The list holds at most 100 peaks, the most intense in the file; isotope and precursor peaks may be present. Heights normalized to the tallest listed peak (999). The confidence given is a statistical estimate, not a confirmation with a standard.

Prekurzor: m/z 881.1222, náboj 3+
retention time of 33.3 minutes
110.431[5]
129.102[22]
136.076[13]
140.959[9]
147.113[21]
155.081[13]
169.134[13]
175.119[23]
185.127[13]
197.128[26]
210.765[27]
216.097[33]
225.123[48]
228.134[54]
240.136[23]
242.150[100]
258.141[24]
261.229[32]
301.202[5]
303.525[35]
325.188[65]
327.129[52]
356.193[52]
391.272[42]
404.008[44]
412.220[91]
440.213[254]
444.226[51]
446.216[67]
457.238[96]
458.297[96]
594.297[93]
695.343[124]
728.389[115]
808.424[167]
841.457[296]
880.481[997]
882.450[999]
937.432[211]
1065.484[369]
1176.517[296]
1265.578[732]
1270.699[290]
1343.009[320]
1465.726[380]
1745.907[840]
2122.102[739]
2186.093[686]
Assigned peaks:
147.113: y_1
594.297: y_5
695.343: y_6
808.424: y_7
1745.907: y_16
242.150: b_2
356.193: b_3
457.238: b_4
129.102: y_1-H2O
258.141: y_2-NH3
1270.699: y_12-CH4SO
225.123: b_2-NH3
440.213: b_4-NH3
325.188: int. PVQ
327.129: int. DPN
412.220: int. NTPV
Likeliest peptide: LQNTPVQDPNISSPDKVLTTAM(ox)QK
Certainty: high
Chemical formula: C112H189N31O40S
Mass error: +0.7 ppm
Explained intensity: 26%
Bond coverage: 8 of 23
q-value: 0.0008
Residues whose order the peaks leave open: L1-Q2, P5-D8, P9-V17, T20-Q23

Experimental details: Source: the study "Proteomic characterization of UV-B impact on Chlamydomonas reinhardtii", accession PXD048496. The sample is from Chlamydomonas reinhardtii. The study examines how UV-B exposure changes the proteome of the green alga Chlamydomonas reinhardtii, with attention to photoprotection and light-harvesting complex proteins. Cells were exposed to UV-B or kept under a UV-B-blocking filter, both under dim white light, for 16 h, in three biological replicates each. Experimental condition: material: cells, membrane-enriched pellet; treatment: control (UV-B blocked); time: 16 h; medium: High Salt Medium. The digest was prepared with trypsin. Instrument for these spectra: Q Exactive HF.